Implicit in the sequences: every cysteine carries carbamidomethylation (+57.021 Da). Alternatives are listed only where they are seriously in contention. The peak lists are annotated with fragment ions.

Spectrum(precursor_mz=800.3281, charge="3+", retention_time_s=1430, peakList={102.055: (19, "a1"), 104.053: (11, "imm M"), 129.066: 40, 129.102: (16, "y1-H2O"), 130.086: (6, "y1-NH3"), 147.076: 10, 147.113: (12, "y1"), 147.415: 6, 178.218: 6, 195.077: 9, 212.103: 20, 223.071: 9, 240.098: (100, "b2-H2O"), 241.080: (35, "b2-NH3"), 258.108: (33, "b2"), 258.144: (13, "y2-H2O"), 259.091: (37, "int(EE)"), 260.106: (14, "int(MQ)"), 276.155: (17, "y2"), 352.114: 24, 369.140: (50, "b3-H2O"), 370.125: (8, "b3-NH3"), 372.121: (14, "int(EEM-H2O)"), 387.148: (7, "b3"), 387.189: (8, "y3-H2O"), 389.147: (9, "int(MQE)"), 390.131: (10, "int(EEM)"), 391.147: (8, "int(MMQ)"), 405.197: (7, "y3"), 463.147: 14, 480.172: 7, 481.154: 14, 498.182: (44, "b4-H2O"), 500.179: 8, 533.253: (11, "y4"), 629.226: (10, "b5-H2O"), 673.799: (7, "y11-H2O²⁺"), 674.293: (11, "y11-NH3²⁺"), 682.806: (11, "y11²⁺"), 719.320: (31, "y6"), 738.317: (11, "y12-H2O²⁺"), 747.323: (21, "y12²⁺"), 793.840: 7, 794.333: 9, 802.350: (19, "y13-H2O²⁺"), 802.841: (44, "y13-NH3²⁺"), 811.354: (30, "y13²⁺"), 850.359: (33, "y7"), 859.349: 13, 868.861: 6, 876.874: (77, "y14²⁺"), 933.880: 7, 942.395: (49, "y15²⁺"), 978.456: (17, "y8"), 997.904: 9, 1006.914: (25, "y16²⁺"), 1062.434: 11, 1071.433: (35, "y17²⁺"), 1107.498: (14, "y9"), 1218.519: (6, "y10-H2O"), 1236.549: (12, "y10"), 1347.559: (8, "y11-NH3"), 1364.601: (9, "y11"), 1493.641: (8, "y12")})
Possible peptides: {"EQEEMMQEQEEKMGEQEEK": "near certain"}
PTMs: none; Molecular formula: C94H151N25O42S3; Precursor error: +0.6 ppm; Share of listed intensity explained: 81%; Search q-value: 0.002

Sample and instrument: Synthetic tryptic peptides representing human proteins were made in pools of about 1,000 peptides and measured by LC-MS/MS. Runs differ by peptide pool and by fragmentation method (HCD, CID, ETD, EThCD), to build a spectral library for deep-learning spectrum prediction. Experimental condition: run type: standard; material: synthetic tryptic peptide pool. Instrument used: Orbitrap Fusion ETD. Fragmentation used: HCD. The peptides are synthetic standards.